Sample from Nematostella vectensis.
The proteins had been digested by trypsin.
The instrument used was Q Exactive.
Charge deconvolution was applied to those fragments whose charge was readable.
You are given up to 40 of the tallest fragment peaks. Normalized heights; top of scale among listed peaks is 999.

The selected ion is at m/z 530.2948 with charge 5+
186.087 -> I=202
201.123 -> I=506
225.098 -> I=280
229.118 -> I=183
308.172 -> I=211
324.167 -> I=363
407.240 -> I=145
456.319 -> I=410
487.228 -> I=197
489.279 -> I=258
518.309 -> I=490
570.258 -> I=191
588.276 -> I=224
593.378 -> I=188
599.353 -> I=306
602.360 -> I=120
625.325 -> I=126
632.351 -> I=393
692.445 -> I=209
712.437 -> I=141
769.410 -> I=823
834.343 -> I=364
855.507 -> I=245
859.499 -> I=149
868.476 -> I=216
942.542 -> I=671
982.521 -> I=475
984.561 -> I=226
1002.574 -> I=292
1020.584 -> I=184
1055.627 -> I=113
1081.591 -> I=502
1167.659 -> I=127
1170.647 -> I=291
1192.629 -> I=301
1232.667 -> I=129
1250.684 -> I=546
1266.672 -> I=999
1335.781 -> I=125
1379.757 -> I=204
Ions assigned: y4 = 518.309, y5 +N = 632.351, y6 +H = 769.410, y7 +V = 868.476, y8 +N = 982.521, y9 +V = 1081.591, y11 +GQ = 1266.672, y12 +L = 1379.757, y21++ = 1170.647, b2 +LH[+57.0215] = 308.172, b3 +V = 407.240, b9 = 1020.584, b10 +F = 1167.659, y10-NH3 = 1192.629, y11-NH3++ = 625.325, b9-H2O = 1002.574, b11-H2O = 1250.684, GQ internal = 186.087, SI internal = 201.123
Assignment: LH[+57.0215]VKPSISTFTLGQVNVHNPFVR
Probability: 0.50
Other candidates: [+57.0215]-LHVKPSISTFTLGQVNVHNPFVR [0.20]
Localization is not certain.